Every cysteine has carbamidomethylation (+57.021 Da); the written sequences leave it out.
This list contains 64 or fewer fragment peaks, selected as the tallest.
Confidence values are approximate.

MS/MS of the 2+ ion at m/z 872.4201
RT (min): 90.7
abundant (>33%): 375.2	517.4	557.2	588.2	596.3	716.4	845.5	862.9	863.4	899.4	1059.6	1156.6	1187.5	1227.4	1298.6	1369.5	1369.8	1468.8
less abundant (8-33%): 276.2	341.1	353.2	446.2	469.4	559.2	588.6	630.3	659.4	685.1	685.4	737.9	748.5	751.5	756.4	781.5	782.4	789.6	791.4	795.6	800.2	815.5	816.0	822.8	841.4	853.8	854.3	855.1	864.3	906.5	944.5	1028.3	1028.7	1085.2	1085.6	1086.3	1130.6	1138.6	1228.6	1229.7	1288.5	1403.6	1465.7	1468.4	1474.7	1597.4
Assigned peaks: y2 = 276.2, b4 = 341.1, y3 = 375.2, y4 = 446.2, y5 = 517.4, b6 = 557.2, y6 = 588.2, b7-18 = 596.3, y7 = 659.4, b8 = 685.4, y8 = 716.4, y16^2 = 737.9, b9-18 = 782.4, b9 = 800.2, y18^2 = 816.0, y9 = 845.5, p-18^2 = 863.4, b10 = 899.4, y10 = 944.5, b11 = 1028.3, y11 = 1059.6, b12 = 1085.6, y12 = 1130.6, b13-18 = 1138.6, b13 = 1156.6, y13 = 1187.5, b14 = 1227.4, y14 = 1288.5, b15 = 1298.6, b16 = 1369.5, y15 = 1403.6, b17 = 1468.8, y16 = 1474.7
Top candidate: [Acetyl]-AGVADTGADVEGAAAAVEK
Certainty: 0.99
Mods: acetylation on the N-terminus
Calculated mass: 1742.8323 Da
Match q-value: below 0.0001
Measured neutral mass: 1742.826 Da
Residues the ladder does not order: G2-V3, E18-K19

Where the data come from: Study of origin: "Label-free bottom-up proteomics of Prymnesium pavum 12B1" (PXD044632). Organism: Prymnesium parvum. Recorded for this sample: strain: 12B1; material: lyophilized cell pellet; extract: tryptic peptides (urea/SDS lysate). Digestion was done with trypsin. MS/MS on Orbitrap Fusion, fragmentation by CID. Expect fragment mass errors of up to 0.5 m/z.